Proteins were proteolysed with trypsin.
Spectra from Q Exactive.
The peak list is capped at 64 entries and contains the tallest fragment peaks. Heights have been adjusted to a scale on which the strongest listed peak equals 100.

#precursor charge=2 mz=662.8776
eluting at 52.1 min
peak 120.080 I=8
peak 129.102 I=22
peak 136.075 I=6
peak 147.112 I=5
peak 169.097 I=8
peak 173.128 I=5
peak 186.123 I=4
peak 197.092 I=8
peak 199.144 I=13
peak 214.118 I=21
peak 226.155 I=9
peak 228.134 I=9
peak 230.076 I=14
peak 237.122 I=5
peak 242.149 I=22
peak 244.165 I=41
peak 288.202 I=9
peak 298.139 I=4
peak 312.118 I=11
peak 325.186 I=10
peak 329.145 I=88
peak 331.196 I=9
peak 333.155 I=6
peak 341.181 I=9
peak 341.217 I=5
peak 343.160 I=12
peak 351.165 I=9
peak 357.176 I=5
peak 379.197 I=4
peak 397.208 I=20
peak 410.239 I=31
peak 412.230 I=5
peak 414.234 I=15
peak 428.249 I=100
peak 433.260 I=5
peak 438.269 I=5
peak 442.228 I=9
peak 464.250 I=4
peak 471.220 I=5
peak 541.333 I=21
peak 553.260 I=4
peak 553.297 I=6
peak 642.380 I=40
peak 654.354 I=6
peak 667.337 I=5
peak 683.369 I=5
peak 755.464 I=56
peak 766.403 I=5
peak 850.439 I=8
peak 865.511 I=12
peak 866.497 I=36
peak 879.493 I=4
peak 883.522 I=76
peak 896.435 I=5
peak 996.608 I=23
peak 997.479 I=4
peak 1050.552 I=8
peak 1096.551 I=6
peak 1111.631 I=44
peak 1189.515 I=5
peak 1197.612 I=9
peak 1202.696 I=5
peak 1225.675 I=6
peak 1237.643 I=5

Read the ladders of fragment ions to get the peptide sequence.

The 2+ precursor ion, m/z 662.8776, has neutral mass 1323.741 Da.

y series, read from the C-terminus, starting from water plus a proton (19.018):
y1 147.112: +128.094 = K
y2 244.165: +97.053 = P
y3 331.196: +87.031 = S
y4 428.249: +97.053 = P
y5 541.333: +113.084 = L/I
y6 642.380: +101.047 = T
y7 755.464: +113.084 = L/I
y8 883.522: +128.058 = Q
y9 996.608: +113.086 = L/I
y10 1111.631: +115.023 = D
y11 1225.675: +114.044 = N
Last y ion to whole peptide (MH+): 99.07 = V

b series, read from the N-terminus, beginning at a proton (1.007):
b2 214.118: +213.111 = a gap that fits G + R, or N + V (order open)
b3 329.145: +115.027 = D
b4 442.228: +113.083 = L/I
b6 683.369: +241.141 = a gap that fits L/I + Q (order open)

Assigned peptide VNDIQLTIPSPK, theoretical mass 1323.740 Da. The mass differences alone cannot distinguish L from I.

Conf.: 0.99
Fragment assignments: 129.10: y1-H2O; 147.11: y1; 186.12: a2; 197.09: b2-NH3; 214.12: b2; 226.16: y2-H2O; 230.08: internal ND; 242.15: internal IQ; 244.17: y2; 312.12: b3-NH3; 329.15: b3; 331.20: y3; 343.16: internal NDI; 357.18: internal DIQ; 410.24: y4-H2O; 414.23: a4; 428.25: y4; 433.26: y8-H2O^2; 442.23: b4; 471.22: internal NDIQ; 541.33: y5; 553.26: b5-NH3; 642.38: y6; 683.37: b6; 755.46: y7; 766.40: b7-H2O; 865.51: y8-H2O; 866.50: y8-NH3; 879.49: b8-H2O; 883.52: y8; 996.61: y9; 1111.63: y10; 1225.68: y11